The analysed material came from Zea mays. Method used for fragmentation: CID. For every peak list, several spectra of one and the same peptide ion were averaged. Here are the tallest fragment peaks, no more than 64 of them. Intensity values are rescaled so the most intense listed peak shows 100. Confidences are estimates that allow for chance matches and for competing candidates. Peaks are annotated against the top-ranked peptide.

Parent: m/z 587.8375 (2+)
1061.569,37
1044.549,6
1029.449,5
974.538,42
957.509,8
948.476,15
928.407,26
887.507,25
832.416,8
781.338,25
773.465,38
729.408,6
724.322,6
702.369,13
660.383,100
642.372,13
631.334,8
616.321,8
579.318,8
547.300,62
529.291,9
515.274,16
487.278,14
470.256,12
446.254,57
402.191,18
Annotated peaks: 446.254 -> y4 | 547.300 -> y5 | 660.383 -> y6 | 773.465 -> y7 | 887.507 -> y8 | 974.538 -> y9 | 1061.569 -> y10 | 402.191 -> b4 | 515.274 -> b5 | 729.408 -> b7 | 529.291 -> y5-H2O | 642.372 -> y6-H2O | 957.509 -> y9-NH3 | 1044.549 -> y10-NH3 | 487.278 -> a5 | 579.318 -> parent-NH3++
Assignment: LSSNILTPTTK
How sure: 0.99
Elemental formula: C51H91N13O18 | Calculated mass: 1173.6605 Da | Intensity explained: 79% | Bonds covered: 7 of 10